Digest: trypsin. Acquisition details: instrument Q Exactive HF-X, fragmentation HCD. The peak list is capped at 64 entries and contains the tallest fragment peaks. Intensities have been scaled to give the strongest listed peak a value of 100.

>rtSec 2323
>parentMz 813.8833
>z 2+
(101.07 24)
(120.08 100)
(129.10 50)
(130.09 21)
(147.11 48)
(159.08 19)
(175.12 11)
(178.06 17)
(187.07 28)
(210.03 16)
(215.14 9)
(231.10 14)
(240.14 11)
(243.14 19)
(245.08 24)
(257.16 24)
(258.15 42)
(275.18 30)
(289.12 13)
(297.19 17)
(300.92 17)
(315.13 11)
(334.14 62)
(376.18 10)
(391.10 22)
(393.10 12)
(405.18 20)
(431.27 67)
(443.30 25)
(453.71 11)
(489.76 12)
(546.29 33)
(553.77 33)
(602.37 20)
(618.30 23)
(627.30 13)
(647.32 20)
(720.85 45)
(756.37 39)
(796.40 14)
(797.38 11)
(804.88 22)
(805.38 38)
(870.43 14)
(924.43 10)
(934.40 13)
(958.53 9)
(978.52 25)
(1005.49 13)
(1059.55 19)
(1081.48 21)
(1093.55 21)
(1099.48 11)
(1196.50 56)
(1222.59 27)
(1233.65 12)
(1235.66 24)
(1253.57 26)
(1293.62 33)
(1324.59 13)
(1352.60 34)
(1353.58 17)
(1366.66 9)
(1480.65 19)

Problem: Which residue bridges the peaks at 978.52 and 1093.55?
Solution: Peak-to-peak difference 115.03; matches aspartate (D), residue mass 115.03.

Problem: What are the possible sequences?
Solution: DAFAEDERFDGVQK
How sure: high

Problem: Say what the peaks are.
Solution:
* 147.11 = y1
* 275.18 = y2
* 431.27 = y4
* 546.29 = y5
* 978.52 = y8
* 489.76 = y8^2
* 1093.55 = y9
* 1222.59 = y10
* 1293.62 = y11
* 647.32 = y11^2
* 720.85 = y12^2
* 756.37 = y13^2
* 187.07 = b2
* 334.14 = b3
* 405.18 = b4
* 934.40 = b8
* 1081.48 = b9
* 1196.50 = b10
* 1352.60 = b12
* 1480.65 = b13
* 129.10 = y1-18
* 130.09 = y1-17
* 257.16 = y2-18
* 258.15 = y2-17
* 159.08 = a2
* 1324.59 = a12
* 804.88 = precursor-18^2
* 805.38 = precursor-17^2
* 245.08 = int ED
* 101.07 = imm. Q
* 120.08 = imm. F